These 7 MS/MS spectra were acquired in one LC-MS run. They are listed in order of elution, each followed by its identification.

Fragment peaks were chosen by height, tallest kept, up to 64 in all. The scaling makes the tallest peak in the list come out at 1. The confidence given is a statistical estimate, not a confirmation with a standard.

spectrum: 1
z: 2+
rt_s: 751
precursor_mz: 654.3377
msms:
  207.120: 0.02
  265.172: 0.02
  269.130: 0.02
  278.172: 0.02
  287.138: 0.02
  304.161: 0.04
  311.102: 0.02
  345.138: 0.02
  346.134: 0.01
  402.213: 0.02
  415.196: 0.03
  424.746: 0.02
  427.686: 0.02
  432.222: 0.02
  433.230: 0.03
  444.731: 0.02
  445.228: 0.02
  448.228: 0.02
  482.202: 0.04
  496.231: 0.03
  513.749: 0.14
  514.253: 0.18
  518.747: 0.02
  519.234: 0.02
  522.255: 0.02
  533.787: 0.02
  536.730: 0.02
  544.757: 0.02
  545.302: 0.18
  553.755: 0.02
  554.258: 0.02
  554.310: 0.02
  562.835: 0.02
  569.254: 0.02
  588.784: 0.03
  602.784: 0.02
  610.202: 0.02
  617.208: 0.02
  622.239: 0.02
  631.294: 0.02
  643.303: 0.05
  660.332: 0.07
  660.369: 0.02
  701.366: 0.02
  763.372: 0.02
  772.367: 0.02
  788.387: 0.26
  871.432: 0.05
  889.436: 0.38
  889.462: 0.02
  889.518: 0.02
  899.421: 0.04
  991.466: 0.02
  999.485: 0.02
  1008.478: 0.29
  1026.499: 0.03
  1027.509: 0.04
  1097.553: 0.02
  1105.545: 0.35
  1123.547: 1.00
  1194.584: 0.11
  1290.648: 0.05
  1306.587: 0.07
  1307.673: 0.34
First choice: LAPHTQDLQER
Est. probability: 0.99
Alternatives: none
Modified residues: none | Error: -1.6 ppm | Intensity explained: 77% | Neutral mass: 1306.661 Da
Annotation: 304.161 is y_2, 432.222 is y_3, 545.302 is y_4, 660.332 is y_5, 788.387 is y_6, 889.436 is y_7, 445.228 is y_7++, 1026.499 is y_8, 513.749 is y_8++, 1123.547 is y_9, 1194.584 is y_10, 763.372 is b_7, 287.138 is y_2-NH3, 415.196 is y_3-NH3, 643.303 is y_5-NH3, 871.432 is y_7-H2O, 1008.478 is y_8-H2O, 1105.545 is y_9-H2O, 588.784 is y_10-H2O++, 1307.673 is prec, 345.138 is int TQD, 482.202 is int HTQD, 1027.509 is y_8 isotope

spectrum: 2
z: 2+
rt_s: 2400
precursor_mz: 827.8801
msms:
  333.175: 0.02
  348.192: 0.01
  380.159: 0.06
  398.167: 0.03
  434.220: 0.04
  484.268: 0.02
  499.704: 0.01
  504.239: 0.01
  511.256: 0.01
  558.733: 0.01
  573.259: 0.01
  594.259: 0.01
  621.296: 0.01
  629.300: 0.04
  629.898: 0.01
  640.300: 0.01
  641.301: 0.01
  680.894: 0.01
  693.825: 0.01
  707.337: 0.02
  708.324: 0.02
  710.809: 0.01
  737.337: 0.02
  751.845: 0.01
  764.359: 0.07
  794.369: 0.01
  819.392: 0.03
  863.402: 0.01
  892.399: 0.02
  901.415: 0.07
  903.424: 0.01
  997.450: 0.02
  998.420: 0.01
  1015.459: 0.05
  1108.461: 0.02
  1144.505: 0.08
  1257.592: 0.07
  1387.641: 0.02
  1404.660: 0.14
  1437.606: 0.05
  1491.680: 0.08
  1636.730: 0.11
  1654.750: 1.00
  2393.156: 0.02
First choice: YSFIENHGC[Carbamidomethyl]LTDAK
Est. probability: 0.99
Alternatives: none
Modified residues: carbamidomethylation on C9 | Error: -0.0 ppm | Intensity explained: 84% | Neutral mass: 1653.746 Da
Annotation: 333.175 is y_3, 434.220 is y_4, 707.337 is y_6, 764.359 is y_7, 901.415 is y_8, 1015.459 is y_9, 1144.505 is y_10, 1257.592 is y_11, 629.300 is y_11++, 1404.660 is y_12, 1491.680 is y_13, 398.167 is b_3, 511.256 is b_4, 640.300 is b_5, 1108.461 is b_9, 1437.606 is b_12, 997.450 is y_9-H2O, 998.420 is y_9-NH3, 1387.641 is y_12-NH3, 693.825 is y_12-H2O++, 737.337 is y_13-H2O++, 380.159 is b_3-H2O, 710.809 is b_12-NH3++, 1654.750 is prec, 348.192 is int SFI

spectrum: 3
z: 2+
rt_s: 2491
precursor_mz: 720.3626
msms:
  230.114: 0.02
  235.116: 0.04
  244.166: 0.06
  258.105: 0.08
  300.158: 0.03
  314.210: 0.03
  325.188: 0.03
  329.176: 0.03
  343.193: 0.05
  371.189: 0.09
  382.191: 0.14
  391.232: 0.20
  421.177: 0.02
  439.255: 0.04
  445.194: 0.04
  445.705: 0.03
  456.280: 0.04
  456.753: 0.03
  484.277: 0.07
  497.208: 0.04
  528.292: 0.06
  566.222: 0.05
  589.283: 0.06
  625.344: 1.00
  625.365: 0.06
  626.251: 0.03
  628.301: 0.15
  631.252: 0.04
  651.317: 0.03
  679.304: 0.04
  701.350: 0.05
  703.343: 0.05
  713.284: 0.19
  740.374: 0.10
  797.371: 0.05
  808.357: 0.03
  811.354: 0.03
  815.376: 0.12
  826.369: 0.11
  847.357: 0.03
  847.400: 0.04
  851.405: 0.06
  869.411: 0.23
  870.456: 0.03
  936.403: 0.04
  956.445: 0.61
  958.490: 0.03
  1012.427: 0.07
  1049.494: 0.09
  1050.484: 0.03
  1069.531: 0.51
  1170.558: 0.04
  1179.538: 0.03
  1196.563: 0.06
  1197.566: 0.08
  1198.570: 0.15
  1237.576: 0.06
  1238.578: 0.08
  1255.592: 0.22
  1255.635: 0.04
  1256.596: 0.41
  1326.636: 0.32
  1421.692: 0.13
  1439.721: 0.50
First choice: LAGELSEDPHFPK
Est. probability: 0.99
Alternatives: none
Modified residues: none | Error: +1.0 ppm | Intensity explained: 69% | Neutral mass: 1438.711 Da
Annotation: 244.166 is y_2, 391.232 is y_3, 528.292 is y_4, 625.344 is y_5, 740.374 is y_6, 869.411 is y_7, 956.445 is y_8, 1069.531 is y_9, 1198.570 is y_10, 1255.592 is y_11, 628.301 is y_11++, 1326.636 is y_12, 371.189 is b_4, 484.277 is b_5, 815.376 is b_8, 1049.494 is b_10, 1196.563 is b_11, 851.405 is y_7-H2O, 1237.576 is y_11-H2O, 1238.578 is y_11-NH3, 797.371 is b_8-H2O, 456.280 is a_5, 1439.721 is prec, 235.116 is int PH, 445.194 is int LSED, 1197.566 is b_11 isotope

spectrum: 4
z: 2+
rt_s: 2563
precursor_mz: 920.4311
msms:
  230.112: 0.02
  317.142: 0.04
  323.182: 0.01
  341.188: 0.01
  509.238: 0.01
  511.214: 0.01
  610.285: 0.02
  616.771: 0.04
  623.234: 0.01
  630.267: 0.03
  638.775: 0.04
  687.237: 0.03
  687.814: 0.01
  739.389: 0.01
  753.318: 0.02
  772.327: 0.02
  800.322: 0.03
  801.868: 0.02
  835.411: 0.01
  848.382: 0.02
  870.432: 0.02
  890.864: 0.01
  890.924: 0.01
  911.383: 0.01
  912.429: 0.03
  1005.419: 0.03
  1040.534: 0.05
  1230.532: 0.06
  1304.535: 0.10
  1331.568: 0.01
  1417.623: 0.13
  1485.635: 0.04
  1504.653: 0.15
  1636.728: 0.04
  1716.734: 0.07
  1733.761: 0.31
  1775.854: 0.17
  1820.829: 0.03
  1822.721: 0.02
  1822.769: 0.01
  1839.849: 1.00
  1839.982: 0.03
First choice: SADM[Oxidation]EHLGIMGPMIHGK
Est. probability: 0.90
Alternatives: none
Modified residues: oxidation on M4 | Error: -0.1 ppm | Intensity explained: 45% | Neutral mass: 1838.848 Da
Annotation: 341.188 is y_3, 739.389 is y_7, 870.432 is y_8, 1040.534 is y_10, 687.237 is b_6, 800.322 is b_7, 1636.728 is b_15, 323.182 is y_3-H2O, 772.327 is a_7, 1839.849 is prec
Likely also present: FVDFTPQPGEHYSC[Carbamidomethyl]R (2+), giving 509.238 is b_4, 610.285 is b_5, 1005.419 is y_8, 1230.532 is y_10, 1331.568 is y_11

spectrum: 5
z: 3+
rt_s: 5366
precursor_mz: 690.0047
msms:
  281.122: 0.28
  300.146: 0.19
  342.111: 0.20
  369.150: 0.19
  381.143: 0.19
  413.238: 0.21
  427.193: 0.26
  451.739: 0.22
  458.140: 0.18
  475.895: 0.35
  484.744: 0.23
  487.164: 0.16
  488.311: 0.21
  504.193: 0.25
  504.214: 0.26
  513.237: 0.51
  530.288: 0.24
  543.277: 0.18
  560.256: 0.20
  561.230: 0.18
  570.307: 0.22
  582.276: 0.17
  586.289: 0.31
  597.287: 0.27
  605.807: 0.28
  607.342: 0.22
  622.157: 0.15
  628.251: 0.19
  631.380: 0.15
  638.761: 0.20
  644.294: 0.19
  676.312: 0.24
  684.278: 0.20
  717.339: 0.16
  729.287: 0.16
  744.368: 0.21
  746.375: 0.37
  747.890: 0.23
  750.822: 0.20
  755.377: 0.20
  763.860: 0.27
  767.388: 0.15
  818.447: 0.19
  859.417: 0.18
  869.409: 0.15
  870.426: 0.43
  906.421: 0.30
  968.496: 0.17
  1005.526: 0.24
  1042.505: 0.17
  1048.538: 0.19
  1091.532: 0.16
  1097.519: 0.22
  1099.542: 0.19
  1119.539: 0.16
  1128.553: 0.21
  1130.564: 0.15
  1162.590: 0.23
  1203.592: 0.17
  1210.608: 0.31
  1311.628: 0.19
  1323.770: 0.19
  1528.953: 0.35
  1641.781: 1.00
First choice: LENAMEGLIEVFHTYSSK
Est. probability: 0.90
Alternatives: none
Modified residues: none | Error: -2.9 ppm | Intensity explained: 15% | Neutral mass: 2066.992 Da
Annotation: 869.409 is y_7, 968.496 is y_8, 484.744 is y_8++, 1097.519 is y_9, 1210.608 is y_10, 605.807 is y_10++, 755.377 is y_13++, 597.287 is y_10-NH3++, 746.375 is y_13-H2O++

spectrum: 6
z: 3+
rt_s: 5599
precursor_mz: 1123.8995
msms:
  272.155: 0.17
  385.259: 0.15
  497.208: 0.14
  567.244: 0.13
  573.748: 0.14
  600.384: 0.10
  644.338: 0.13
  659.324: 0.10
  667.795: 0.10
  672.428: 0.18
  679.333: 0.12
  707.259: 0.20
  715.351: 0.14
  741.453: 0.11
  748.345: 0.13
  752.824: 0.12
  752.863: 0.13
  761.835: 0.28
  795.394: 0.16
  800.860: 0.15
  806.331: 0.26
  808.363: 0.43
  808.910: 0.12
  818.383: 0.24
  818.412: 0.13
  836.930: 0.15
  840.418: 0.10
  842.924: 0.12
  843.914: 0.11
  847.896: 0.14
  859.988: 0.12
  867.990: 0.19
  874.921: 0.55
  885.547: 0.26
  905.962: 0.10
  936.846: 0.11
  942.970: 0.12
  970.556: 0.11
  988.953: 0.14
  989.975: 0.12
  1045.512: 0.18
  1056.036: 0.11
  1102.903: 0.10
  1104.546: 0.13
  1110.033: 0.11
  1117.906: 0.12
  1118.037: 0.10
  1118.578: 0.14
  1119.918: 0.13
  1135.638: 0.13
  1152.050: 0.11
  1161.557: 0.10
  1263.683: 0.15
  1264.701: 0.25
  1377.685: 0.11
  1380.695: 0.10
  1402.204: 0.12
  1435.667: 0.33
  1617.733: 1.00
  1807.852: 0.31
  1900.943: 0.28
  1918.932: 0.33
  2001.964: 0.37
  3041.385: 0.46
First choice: M[Oxidation]FQM[Oxidation]HVPGTTTSATLIGLTSGASYNVIVEALK
Est. probability: 0.90
Alternatives: none
Modified residues: oxidation on M1 and oxidation on M4 | Error: -6.8 ppm | Intensity explained: 43% | Neutral mass: 3368.677 Da
Annotation: 672.428 is y_6, 885.547 is y_8, 1135.638 is y_10, 1263.683 is y_12, 867.990 is y_17++, 707.259 is b_5, 806.331 is b_6, 761.835 is b_14++, 818.383 is b_15++, 874.921 is b_16++, 1918.932 is b_18, 1118.037 is b_22++, 1161.557 is b_23++, 752.824 is b_14-H2O++, 1617.733 is b_15-H2O, 1900.943 is b_18-H2O, 2001.964 is b_19-H2O, 1045.512 is b_20-NH3++, 1117.906 is prec-H2O+++

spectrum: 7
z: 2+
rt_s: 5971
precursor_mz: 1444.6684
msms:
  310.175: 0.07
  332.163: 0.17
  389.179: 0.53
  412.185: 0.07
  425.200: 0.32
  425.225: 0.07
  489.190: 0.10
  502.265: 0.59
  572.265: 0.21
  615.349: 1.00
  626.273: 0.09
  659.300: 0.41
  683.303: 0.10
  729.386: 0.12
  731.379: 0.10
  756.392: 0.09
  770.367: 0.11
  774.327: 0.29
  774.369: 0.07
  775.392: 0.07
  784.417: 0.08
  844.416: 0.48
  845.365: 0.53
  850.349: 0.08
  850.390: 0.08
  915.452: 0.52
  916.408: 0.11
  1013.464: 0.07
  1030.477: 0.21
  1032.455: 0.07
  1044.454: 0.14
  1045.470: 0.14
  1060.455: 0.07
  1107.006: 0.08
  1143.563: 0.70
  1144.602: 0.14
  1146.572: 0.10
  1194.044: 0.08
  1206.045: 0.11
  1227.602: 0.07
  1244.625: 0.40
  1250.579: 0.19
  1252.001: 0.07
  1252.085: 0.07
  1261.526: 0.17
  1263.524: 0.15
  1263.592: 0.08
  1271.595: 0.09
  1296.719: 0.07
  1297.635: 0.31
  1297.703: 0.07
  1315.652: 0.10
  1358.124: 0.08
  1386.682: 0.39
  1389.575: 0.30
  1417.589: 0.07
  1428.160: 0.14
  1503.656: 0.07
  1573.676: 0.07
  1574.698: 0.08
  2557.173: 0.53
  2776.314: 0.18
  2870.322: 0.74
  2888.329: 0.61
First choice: [Acetyl]-AFAGILNDADITAALQGC[Carbamidomethyl]QAADSFDYK
Est. probability: 0.99
Alternatives: none
Modified residues: acetylation on the N-terminus and carbamidomethylation on C18 | Error: -3.9 ppm | Intensity explained: 72% | Protein: Parvalbumin (cyp c 1.01, Q8UUS3) | Neutral mass: 2887.322 Da
Annotation: 310.175 is y_2, 425.200 is y_3, 572.265 is y_4, 659.300 is y_5, 774.327 is y_6, 845.365 is y_7, 916.408 is y_8, 1044.454 is y_9, 1261.526 is y_11, 1389.575 is y_12, 1573.676 is y_14, 1194.044 is y_22++, 1250.579 is y_23++, 2557.173 is y_24, 332.163 is b_3, 389.179 is b_4, 502.265 is b_5, 615.349 is b_6, 729.386 is b_7, 844.416 is b_8, 915.452 is b_9, 1030.477 is b_10, 1143.563 is b_11, 1244.625 is b_12, 1315.652 is b_13, 1386.682 is b_14, 1013.464 is b_10-NH3, 1227.602 is b_12-NH3, 1297.635 is b_13-H2O, 2888.329 is prec

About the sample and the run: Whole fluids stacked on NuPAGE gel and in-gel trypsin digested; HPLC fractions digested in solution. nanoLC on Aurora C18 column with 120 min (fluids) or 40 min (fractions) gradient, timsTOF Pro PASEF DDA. Digestion enzyme: trypsin. Instrument: timsTOF Pro.